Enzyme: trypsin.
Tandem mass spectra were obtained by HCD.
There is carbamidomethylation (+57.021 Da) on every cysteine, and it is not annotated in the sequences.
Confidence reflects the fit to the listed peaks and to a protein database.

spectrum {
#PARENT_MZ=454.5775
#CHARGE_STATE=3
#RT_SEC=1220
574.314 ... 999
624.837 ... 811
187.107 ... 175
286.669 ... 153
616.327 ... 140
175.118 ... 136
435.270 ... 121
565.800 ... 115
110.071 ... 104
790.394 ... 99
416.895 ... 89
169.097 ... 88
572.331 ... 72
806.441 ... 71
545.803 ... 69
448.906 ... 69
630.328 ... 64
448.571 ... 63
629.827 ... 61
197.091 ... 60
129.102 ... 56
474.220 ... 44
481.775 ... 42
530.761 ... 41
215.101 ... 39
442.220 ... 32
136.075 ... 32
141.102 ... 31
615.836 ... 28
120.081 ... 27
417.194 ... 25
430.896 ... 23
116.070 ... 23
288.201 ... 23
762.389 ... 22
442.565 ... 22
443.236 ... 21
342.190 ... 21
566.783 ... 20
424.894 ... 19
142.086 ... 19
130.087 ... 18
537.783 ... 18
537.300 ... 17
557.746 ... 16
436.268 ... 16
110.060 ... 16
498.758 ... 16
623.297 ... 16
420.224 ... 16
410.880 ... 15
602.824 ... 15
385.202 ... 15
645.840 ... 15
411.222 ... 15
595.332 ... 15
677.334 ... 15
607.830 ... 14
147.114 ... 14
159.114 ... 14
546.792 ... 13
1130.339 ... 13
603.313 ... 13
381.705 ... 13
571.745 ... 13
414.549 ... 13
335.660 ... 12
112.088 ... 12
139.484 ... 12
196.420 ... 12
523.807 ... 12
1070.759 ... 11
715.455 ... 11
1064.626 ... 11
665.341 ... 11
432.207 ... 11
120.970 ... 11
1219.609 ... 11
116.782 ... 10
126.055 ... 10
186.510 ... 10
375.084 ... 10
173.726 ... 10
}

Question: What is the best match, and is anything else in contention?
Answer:
  (ac)-ATGQRPHHFLR [99%]

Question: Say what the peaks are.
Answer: 175.12 (y1+); 288.20 (y2+); 435.27 (y3+); 572.33 (y4+); 286.67 (y4++); 806.44 (y6+); 481.78 (y7++); 545.80 (y8++); 574.31 (y9++); 624.84 (y10++); 416.90 (y10+++); 215.10 (b2+); 790.39 (b7+); 565.80 (y9-NH3++); 615.84 (y10-H2O++); 616.33 (y10-NH3++); 197.09 (b2-H2O+); 187.11 (a2+); 448.57 (precursor-H2O+++); 448.91 (precursor-NH3+++); 342.19 (internal GQR); 443.24 (internal TGQR); 110.07 (immonium H); 112.09 (immonium R-NH3); 120.08 (immonium F)